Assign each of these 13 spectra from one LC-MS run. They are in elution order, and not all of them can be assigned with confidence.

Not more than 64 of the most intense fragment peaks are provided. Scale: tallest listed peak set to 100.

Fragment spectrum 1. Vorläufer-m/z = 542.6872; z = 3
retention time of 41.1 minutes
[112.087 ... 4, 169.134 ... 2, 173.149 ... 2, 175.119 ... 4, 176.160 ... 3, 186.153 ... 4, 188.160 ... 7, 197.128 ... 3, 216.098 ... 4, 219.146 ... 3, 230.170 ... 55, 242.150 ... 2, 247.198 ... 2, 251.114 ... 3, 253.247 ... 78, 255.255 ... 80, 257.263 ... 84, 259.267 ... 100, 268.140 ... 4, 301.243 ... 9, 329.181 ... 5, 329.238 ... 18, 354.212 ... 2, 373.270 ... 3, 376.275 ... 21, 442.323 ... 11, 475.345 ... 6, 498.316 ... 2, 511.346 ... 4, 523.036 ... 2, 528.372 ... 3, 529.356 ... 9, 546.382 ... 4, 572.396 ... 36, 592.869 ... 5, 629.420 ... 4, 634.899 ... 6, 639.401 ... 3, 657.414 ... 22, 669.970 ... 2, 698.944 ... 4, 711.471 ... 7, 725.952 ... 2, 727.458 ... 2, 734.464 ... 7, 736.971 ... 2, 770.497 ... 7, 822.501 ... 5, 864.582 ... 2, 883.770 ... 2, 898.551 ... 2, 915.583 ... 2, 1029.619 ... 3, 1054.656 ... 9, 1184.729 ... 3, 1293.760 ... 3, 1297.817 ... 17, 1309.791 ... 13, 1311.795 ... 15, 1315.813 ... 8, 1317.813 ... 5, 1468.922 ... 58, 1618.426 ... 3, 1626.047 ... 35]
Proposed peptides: {"(+229.16)-VISQIQRPVK(+229.16)": 0.99}
Explained intensity: 35%
Assignments:
* 112.087 = Imm-R-NH3
* 230.170 = cleaved tag
* 301.243 = a1
* 329.181 = int(ISQ)
* 329.238 = b1
* 376.275 = y1
* 442.323 = b2
* 475.345 = y2
* 511.346 = b3-H2O
* 529.356 = b3
* 572.396 = y3
* 592.869 = y8++
* 629.420 = a4
* 639.401 = b4-H2O
* 657.414 = b4
* 711.471 = y4-NH3
* 770.497 = b5
* 898.551 = b6
* 1054.656 = b7
* 1184.729 = y8
* 1297.817 = y9
* 1626.047 = parent

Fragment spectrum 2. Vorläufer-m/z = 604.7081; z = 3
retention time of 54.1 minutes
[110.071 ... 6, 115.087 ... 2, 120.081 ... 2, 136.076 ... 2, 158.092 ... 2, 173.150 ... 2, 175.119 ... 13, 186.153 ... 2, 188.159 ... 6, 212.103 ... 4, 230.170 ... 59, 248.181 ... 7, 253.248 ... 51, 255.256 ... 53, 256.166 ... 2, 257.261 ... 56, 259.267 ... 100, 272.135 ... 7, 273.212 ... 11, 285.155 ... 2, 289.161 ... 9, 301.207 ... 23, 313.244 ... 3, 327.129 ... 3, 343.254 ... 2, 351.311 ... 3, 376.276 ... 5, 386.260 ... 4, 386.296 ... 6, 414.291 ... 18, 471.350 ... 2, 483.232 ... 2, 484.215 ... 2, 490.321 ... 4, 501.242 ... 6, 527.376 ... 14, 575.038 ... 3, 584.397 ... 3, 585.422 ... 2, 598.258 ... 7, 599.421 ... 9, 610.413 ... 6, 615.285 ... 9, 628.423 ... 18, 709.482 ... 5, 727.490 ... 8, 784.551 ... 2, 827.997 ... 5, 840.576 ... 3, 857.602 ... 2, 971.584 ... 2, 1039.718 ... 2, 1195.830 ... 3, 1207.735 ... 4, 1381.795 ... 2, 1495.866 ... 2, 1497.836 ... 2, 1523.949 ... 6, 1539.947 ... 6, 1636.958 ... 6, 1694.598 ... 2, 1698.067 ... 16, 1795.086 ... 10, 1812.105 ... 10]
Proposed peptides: {"(+229.16)-AILTVLK(+229.16)PNDRN": 0.75, "(+229.16)-AILTVLK(+229.16)NPDRN": 0.25}
The order of two neighbouring residues is in doubt.
Assignments (best match):
* 230.170 = cleaved tag
* 272.135 = y2-NH3
* 273.212 = a1
* 289.161 = y2
* 301.207 = b1
* 327.129 = int(PND)
* 386.296 = a2
* 414.291 = b2
* 483.232 = int(PNDR)
* 527.376 = b3
* 598.258 = y5-NH3
* 599.421 = b7++
* 610.413 = b4-H2O
* 615.285 = y5
* 628.423 = b4
* 709.482 = b5-H2O
* 727.490 = b5
* 840.576 = b6
* 1381.795 = y10-NH3
* 1523.949 = b10
* 1812.105 = parent

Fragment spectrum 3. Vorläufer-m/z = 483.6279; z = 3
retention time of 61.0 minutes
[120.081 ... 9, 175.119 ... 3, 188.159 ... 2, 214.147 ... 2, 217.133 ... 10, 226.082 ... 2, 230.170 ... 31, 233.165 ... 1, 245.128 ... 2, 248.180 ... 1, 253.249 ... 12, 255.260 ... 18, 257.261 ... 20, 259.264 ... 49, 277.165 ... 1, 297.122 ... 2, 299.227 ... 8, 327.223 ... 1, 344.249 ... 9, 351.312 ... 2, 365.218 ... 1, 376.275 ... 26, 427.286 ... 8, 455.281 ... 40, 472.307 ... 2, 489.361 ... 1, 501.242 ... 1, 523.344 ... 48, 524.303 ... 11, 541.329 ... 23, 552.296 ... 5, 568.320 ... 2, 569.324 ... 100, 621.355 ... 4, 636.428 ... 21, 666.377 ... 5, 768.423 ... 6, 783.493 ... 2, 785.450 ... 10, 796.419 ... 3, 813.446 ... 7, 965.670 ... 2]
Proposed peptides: {"(+229.16)-PQNPFIFK(+229.16)": 0.99}
Explained intensity: 70%
Assignments:
* 120.081 = Imm-F
* 217.133 = int(PF-CO)
* 230.170 = cleaved tag
* 245.128 = int(PF)
* 299.227 = a1
* 327.223 = b1
* 376.275 = y1
* 427.286 = a2
* 455.281 = b2
* 523.344 = y2
* 541.329 = a3
* 552.296 = b3-NH3
* 569.324 = b3
* 636.428 = y3
* 666.377 = b4
* 783.493 = y4
* 785.450 = a5
* 796.419 = b5-NH3
* 813.446 = b5

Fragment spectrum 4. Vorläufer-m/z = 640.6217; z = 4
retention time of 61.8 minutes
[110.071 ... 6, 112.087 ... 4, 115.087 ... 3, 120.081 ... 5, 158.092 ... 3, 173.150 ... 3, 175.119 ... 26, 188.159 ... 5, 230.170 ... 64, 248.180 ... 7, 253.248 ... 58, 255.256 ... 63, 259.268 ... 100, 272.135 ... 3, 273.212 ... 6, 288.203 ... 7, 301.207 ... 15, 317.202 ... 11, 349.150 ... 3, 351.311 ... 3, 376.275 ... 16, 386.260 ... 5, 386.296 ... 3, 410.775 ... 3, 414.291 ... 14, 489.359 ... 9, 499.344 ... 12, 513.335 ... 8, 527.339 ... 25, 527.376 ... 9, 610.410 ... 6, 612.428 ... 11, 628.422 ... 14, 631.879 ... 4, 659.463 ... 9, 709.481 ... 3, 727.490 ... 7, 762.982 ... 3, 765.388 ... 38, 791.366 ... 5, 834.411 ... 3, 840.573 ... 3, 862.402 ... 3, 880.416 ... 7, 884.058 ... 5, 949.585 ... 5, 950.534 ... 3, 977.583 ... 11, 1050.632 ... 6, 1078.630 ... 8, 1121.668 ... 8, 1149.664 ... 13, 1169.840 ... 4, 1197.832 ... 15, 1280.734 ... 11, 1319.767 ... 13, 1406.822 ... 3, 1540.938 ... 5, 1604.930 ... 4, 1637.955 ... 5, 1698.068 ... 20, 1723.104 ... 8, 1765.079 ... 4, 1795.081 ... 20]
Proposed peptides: {"(+229.16)-AILTVLK(+229.16)PNDRDSFNLER": 0.85}
Explained intensity: 35%
Assignments:
* 112.087 = Imm-R-NH3
* 120.081 = Imm-F
* 158.092 = y1-NH3
* 175.119 = y1
* 230.170 = cleaved tag
* 273.212 = a1
* 301.207 = b1
* 349.150 = int(SFN)
* 386.296 = a2
* 414.291 = b2
* 527.376 = b3
* 610.410 = b4-H2O
* 628.422 = b4
* 709.481 = b5-H2O
* 727.490 = b5
* 765.388 = y6
* 840.573 = b6
* 862.402 = y7-H2O
* 880.416 = y7
* 1169.840 = a7
* 1197.832 = b7
* 1795.081 = b12

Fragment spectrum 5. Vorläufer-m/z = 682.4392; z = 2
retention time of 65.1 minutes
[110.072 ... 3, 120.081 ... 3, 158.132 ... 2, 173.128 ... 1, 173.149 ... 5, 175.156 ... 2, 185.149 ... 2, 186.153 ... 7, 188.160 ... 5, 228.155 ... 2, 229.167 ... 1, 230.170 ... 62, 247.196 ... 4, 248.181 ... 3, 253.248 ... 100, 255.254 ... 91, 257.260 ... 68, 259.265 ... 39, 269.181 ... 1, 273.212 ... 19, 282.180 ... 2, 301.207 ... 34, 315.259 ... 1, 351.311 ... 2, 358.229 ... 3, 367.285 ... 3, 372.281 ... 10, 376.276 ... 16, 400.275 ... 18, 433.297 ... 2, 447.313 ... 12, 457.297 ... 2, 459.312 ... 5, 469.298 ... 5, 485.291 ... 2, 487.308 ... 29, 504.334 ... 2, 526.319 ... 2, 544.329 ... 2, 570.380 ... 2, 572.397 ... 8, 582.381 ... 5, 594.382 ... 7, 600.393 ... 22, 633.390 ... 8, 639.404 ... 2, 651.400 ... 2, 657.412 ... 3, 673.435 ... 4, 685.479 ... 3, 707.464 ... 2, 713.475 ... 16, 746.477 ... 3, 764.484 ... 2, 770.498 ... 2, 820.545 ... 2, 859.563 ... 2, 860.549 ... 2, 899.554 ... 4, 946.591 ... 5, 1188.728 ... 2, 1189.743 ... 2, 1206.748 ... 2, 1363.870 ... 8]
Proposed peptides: {"K(+229.16)ELGLAFK(+229.16)": 0.70}
Assignments:
* 120.081 = Imm-F
* 230.170 = cleaved tag
* 376.276 = y1
* 459.312 = a2
* 469.298 = b2-H2O
* 487.308 = b2
* 572.397 = a3
* 582.381 = b3-H2O
* 594.382 = y3
* 600.393 = b3
* 639.404 = b4-H2O
* 657.412 = b4
* 673.435 = parent-H2O++
* 707.464 = y4
* 764.484 = y5
* 770.498 = b5
* 860.549 = y6-NH3
* 1363.870 = parent

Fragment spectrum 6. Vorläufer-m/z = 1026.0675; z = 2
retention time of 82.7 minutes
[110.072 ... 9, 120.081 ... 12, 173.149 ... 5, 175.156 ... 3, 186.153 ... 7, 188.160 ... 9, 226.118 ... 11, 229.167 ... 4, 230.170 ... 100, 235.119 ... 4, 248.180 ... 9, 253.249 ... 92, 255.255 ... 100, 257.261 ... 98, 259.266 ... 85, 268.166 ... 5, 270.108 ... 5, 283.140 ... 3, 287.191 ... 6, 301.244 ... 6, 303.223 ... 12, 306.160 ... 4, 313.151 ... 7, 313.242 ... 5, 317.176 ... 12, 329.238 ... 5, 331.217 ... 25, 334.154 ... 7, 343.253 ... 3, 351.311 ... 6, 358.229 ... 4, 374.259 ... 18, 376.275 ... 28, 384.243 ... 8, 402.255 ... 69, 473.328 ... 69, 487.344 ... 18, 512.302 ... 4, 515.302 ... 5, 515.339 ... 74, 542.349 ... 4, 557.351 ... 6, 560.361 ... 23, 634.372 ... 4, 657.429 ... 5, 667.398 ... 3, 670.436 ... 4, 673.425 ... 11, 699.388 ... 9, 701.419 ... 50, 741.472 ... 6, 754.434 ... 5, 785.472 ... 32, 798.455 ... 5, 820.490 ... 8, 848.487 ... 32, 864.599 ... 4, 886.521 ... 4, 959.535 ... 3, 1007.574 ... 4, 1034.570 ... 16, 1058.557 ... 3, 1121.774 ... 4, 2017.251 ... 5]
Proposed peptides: {"(+229.16)-TALWFWMTPQSPK(+229.16)": 0.99}
Explained intensity: 53%
Assignments:
* 120.081 = Imm-F
* 226.118 = int(PQ)
* 230.170 = cleaved tag
* 303.223 = a1
* 306.160 = int(WF-CO)
* 313.151 = int(PQS)
* 331.217 = b1
* 334.154 = int(WF)
* 374.259 = a2
* 376.275 = y1
* 384.243 = b2-H2O
* 402.255 = b2
* 473.328 = y2
* 487.344 = a3
* 515.339 = b3
* 542.349 = y3-H2O
* 560.361 = y3
* 673.425 = a4
* 701.419 = b4
* 785.472 = y5
* 820.490 = a5
* 848.487 = b5
* 886.521 = y6
* 1034.570 = b6

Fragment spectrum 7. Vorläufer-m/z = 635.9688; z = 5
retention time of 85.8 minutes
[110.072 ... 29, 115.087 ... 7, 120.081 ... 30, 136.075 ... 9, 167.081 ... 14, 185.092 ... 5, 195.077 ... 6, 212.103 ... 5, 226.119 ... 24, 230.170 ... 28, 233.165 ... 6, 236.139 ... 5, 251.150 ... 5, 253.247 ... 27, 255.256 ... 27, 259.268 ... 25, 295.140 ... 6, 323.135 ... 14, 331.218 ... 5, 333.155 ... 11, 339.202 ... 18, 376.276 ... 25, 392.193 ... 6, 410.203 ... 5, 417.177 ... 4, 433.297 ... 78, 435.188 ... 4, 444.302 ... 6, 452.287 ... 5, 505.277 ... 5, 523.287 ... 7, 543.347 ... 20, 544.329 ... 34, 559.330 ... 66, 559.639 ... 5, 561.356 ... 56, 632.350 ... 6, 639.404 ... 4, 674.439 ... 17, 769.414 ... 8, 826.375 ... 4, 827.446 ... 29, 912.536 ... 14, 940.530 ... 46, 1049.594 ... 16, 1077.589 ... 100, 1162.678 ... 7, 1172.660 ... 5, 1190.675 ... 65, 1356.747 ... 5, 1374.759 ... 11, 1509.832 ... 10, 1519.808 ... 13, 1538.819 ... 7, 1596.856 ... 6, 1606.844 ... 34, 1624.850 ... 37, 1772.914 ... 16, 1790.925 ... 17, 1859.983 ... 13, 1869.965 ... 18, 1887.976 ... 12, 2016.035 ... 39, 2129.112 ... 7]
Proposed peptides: {"(+229.16)-TIDPNGLHLPSYSPS(-18.01)PQLIFIIQGK(+229.16)": 0.70, "(+229.16)-TIDPNGLHLPSYS(-18.01)PSPQLIFIIQGK(+229.16)": 0.20}
Too few site-determining ions to place the modification firmly.
Assignments (best match):
* 110.072 = Imm-H
* 120.081 = Imm-F
* 136.075 = Imm-Y
* 167.081 = int(PS(-18.01))
* 185.092 = int(PS)
* 212.103 = int(PN)
* 226.119 = int(PQ)
* 230.170 = cleaved tag
* 251.150 = int(LH)
* 295.140 = int(S(-18.01)PQ)
* 331.218 = b1
* 339.202 = int(PQL)
* 376.276 = y1
* 392.193 = int(PS(-18.01)PQ)
* 417.177 = int(YSPS(-18.01))
* 433.297 = y2
* 435.188 = int(PSYS)
* 444.302 = b2
* 452.287 = int(PQLI)
* 505.277 = int(PS(-18.01)PQL)
* 543.347 = y3-H2O
* 544.329 = y3-NH3
* 559.330 = b3
* 561.356 = y3
* 632.350 = int(PNGLHL)
* 674.439 = y4
* 769.414 = b12++
* 827.446 = b6
* 912.536 = a7
* 940.530 = b7
* 1049.594 = a8
* 1077.589 = b8
* 1162.678 = a9
* 1172.660 = b9-H2O
* 1190.675 = b9
* 1356.747 = b11-H2O
* 1374.759 = b11
* 1519.808 = b12-H2O
* 1596.856 = a13
* 1606.844 = b13-H2O
* 1624.850 = b13
* 1772.914 = b15-H2O
* 1790.925 = b15
* 1859.983 = a16
* 1869.965 = b16-H2O
* 1887.976 = b16
* 2016.035 = b17
* 2129.112 = b18

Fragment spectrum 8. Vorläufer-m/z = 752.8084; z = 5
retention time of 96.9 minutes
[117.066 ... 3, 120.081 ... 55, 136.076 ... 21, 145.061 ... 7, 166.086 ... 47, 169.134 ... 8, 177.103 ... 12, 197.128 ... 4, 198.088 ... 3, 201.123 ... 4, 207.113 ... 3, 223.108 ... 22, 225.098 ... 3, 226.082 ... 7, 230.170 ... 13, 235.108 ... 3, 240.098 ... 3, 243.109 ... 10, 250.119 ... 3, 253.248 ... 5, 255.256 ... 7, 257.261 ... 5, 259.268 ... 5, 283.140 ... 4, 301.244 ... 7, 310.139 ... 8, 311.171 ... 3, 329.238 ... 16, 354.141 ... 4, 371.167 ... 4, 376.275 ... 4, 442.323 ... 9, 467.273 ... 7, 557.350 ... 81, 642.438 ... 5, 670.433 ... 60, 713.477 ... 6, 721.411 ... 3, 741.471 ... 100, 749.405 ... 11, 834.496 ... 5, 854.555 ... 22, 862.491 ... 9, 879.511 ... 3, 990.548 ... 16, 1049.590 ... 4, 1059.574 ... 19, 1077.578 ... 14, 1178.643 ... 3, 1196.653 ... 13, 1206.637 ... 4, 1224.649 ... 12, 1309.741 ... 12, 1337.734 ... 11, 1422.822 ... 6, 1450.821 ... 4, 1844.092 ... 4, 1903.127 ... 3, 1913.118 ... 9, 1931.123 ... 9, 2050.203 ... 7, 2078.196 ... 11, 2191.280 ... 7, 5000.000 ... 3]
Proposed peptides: {"(+229.16)-VLDLAIPVNRPGQLQSFLLSGNQNQQNYLSGF": 0.90}
Explained intensity: 75%
Assignments:
* 117.066 = int(SG-CO)
* 120.081 = Imm-F
* 136.076 = Imm-Y
* 145.061 = int(SG)
* 166.086 = y1
* 169.134 = int(PV-CO)
* 197.128 = int(PV)
* 201.123 = int(LS)
* 207.113 = int(SF-CO)
* 223.108 = y2
* 230.170 = cleaved tag
* 235.108 = int(SF)
* 243.109 = int(NQ)
* 283.140 = int(PGQ)
* 301.244 = a1
* 310.139 = y3
* 311.171 = int(PVN)
* 329.238 = b1
* 371.167 = int(QNQ)
* 442.323 = b2
* 467.273 = int(PVNR)
* 557.350 = b3
* 642.438 = a4
* 670.433 = b4
* 713.477 = a5
* 741.471 = b5
* 749.405 = parent-NH3^5
* 854.555 = b6
* 1844.092 = b15
* 1903.127 = a16
* 1913.118 = b16-H2O
* 1931.123 = b16
* 2050.203 = a17
* 2078.196 = b17
* 2191.280 = b18

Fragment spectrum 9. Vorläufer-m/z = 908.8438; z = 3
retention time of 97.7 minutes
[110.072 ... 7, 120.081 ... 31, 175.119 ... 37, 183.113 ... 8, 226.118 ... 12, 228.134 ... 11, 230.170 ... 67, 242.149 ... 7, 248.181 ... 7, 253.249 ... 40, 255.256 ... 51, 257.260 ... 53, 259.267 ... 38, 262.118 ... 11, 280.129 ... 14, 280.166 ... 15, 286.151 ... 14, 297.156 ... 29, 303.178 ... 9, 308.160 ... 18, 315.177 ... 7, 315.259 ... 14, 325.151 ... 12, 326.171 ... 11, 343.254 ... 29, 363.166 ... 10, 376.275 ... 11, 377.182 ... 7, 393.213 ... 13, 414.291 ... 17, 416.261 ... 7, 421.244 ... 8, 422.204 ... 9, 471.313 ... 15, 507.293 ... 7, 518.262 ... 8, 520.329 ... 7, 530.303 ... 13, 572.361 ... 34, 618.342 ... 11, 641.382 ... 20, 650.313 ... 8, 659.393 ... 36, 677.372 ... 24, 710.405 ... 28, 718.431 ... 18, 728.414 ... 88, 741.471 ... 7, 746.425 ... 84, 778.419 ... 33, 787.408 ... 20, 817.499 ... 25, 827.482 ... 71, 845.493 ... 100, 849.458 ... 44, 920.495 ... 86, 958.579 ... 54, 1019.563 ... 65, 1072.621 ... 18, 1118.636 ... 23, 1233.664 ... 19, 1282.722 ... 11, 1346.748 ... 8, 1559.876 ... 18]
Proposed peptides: no peptide assigned

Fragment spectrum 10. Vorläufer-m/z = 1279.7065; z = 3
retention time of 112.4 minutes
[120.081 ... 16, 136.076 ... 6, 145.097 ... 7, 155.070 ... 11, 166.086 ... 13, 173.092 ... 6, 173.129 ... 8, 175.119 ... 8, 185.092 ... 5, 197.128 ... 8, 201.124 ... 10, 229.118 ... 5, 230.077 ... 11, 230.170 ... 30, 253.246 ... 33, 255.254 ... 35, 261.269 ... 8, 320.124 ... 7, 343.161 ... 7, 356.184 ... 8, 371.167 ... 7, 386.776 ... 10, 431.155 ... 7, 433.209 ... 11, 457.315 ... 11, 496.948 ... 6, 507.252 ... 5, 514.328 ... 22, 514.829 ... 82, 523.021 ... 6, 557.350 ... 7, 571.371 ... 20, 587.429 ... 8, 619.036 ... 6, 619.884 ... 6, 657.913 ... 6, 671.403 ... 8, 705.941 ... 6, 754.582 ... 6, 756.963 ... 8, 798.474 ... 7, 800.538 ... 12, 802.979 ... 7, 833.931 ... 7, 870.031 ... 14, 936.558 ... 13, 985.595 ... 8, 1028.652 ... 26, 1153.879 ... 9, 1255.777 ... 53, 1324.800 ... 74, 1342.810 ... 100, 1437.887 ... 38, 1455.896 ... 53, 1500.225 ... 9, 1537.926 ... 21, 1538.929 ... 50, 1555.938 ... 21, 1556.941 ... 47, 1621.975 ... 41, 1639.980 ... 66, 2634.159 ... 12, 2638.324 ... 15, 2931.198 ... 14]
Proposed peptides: {"(+229.16)-K(+229.16)NVLDINSLTTVGGVIGQGFDILGSTVDNLTAF": 0.90}
Explained intensity: 66%
Assignments:
* 120.081 = Imm-F
* 145.097 = int(TA-CO)
* 166.086 = y1
* 173.092 = int(TA)
* 173.129 = int(SL-CO)
* 201.124 = int(SL)
* 229.118 = int(LD)
* 230.077 = int(DN)
* 230.170 = cleaved tag
* 320.124 = int(GFD)
* 343.161 = int(DIN)
* 433.209 = int(GFDI)
* 457.315 = b4++
* 514.829 = b5++
* 571.371 = b6++
* 587.429 = b1
* 619.884 = b7-NH3++
* 800.538 = b3
* 870.031 = b12-H2O++
* 985.595 = b15++
* 1028.652 = b5
* 1255.777 = b7
* 1324.800 = b8-H2O
* 1342.810 = b8
* 1437.887 = b9-H2O
* 1455.896 = b9
* 1538.929 = b10-H2O
* 1556.941 = b10
* 1639.980 = b11-H2O

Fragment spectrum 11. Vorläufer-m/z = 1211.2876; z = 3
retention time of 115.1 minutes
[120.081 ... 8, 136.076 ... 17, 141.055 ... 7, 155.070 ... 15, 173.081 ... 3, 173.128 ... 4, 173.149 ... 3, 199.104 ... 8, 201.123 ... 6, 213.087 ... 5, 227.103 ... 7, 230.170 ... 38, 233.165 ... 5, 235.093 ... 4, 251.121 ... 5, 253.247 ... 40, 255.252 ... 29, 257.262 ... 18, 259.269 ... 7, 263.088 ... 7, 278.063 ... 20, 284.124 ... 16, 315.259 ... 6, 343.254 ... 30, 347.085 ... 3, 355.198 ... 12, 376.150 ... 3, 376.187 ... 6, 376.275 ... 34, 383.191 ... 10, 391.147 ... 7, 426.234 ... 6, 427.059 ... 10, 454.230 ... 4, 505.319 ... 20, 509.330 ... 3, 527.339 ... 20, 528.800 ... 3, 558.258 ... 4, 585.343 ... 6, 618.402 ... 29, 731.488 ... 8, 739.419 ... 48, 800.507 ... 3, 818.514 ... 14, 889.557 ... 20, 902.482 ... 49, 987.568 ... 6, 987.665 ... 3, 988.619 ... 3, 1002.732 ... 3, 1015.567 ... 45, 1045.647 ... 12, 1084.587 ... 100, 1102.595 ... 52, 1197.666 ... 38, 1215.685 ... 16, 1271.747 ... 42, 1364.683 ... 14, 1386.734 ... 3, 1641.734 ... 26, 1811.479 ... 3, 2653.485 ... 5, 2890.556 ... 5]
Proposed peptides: {"[+229.1629]-LPSPDYLSIC[+45.9877]QC[+45.9877]LMFLDVPEGVASILEK[+229.1629] picked at isotope +1": 0.90}
Assignments:
* 120.081 = Imm-F
* 136.076 = Imm-Y
* 173.128 = int(LS-CO)
* 201.123 = int(LS)
* 213.087 = int(PD)
* 227.103 = int(PE)
* 230.170 = cleaved tag
* 235.093 = int(IC[+45.9877]-CO)
* 263.088 = int(IC[+45.9877])
* 278.063 = int(C[+45.9877]Q)
* 284.124 = int(PEG)
* 315.259 = a1
* 343.254 = b1
* 376.150 = int(PDY)
* 376.187 = int(FLD)
* 376.275 = y1
* 383.191 = int(VPEG)
* 391.147 = int(IC[+45.9877]Q)
* 427.059 = int(C[+45.9877]QC[+45.9877])
* 454.230 = int(PEGVA)
* 505.319 = y2
* 509.330 = b3-H2O
* 527.339 = b3
* 618.402 = y3
* 731.488 = y4
* 739.419 = b5
* 800.507 = y5-H2O
* 818.514 = y5
* 889.557 = y6
* 902.482 = b6
* 987.568 = a7
* 988.619 = y7
* 1015.567 = b7
* 1045.647 = y8
* 1084.587 = b8-H2O
* 1102.595 = b8
* 1197.666 = b9-H2O
* 1215.685 = b9
* 1271.747 = y10
* 1364.683 = b10
* 1641.734 = b12

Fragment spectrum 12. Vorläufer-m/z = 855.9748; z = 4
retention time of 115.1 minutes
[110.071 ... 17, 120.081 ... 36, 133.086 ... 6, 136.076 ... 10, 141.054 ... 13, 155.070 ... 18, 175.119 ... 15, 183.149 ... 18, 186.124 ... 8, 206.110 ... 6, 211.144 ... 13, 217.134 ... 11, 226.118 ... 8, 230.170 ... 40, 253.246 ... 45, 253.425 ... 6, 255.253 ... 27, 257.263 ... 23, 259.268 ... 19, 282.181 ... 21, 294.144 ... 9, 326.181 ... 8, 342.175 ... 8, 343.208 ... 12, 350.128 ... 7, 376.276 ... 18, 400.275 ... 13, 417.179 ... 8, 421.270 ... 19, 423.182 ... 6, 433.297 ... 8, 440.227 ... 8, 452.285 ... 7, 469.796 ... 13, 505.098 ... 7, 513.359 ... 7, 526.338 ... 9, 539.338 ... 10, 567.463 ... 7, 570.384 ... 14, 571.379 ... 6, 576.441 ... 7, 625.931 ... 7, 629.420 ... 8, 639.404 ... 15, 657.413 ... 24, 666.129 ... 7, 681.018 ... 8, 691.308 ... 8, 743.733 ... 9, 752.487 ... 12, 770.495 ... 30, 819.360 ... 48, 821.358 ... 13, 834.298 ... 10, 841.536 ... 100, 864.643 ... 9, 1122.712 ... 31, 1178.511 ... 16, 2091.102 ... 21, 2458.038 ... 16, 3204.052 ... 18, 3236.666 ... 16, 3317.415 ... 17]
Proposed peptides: {"[+229.1629]-GIIGSIAPLAIGLVVGANVLAGGPFDGACMNPAR": 0.90}
Assignments:
* 120.081 = Imm-F
* 175.119 = y1
* 230.170 = cleaved tag
* 282.181 = int(IAP)
* 326.181 = y3-NH3
* 342.175 = int(VGAN)
* 343.208 = y3
* 400.275 = b2
* 417.179 = int(GPFD)
* 440.227 = y4-NH3
* 452.285 = int(PLAIG)
* 513.359 = b3
* 570.384 = b4
* 629.420 = a5
* 639.404 = b5-H2O
* 657.413 = b5
* 691.308 = y6
* 752.487 = b6-H2O
* 770.495 = b6
* 819.360 = y8
* 841.536 = b7
* 1122.712 = b10
* 1178.511 = y11

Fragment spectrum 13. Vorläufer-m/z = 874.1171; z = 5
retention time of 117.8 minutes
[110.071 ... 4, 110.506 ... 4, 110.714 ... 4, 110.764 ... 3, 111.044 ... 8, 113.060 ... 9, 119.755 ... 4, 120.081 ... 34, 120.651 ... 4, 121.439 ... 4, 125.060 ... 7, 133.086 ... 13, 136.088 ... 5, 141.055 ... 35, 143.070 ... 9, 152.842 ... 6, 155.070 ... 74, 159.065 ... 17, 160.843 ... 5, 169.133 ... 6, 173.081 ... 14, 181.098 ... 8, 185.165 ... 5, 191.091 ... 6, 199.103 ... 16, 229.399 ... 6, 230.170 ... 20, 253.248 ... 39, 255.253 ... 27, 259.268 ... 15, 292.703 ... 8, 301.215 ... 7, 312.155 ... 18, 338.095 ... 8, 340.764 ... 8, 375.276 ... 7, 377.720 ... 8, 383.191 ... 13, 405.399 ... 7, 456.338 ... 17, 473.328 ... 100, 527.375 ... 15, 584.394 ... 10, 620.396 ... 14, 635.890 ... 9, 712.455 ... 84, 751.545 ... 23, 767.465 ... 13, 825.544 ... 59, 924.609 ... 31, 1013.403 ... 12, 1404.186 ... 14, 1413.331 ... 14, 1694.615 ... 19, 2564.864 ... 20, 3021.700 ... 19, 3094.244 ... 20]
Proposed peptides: {"(+229.16)-LLAGQLVPVDAAGLALSTFQVVLVPTIVGVLANEFFPK(+229.16) picked at isotope +1": 0.35, "(+229.16)-LLAGQLVPVDAAGLALSTFQVVLVPTIVGVLAN(+0.98)EFFPK(+229.16)": 0.15, "(+229.16)-LLAGQLVPVDAAGLALSTFQ(+0.98)VVLVPTIVGVLANEFFPK(+229.16)": 0.05}
The 1 Da shift has two readings: isotope or deamidation.
Assignments (best match):
* 120.081 = Imm-F
* 230.170 = cleaved tag
* 312.155 = int(PVD)
* 383.191 = int(PVDA)
* 456.338 = b2
* 473.328 = y2
* 527.375 = b3
* 584.394 = b4
* 620.396 = y3
* 712.455 = b5
* 767.465 = y4
* 825.544 = b6
* 924.609 = b7

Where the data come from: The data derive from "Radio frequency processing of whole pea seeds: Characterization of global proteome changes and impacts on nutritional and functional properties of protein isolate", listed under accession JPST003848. Sample from Lathyrus oleraceus subsp. oleraceus. Conditions of this sample: material: seed protein isolate. The enzyme used for digestion was trypsin. The mass spectrometer used for acquisition was Q Exactive.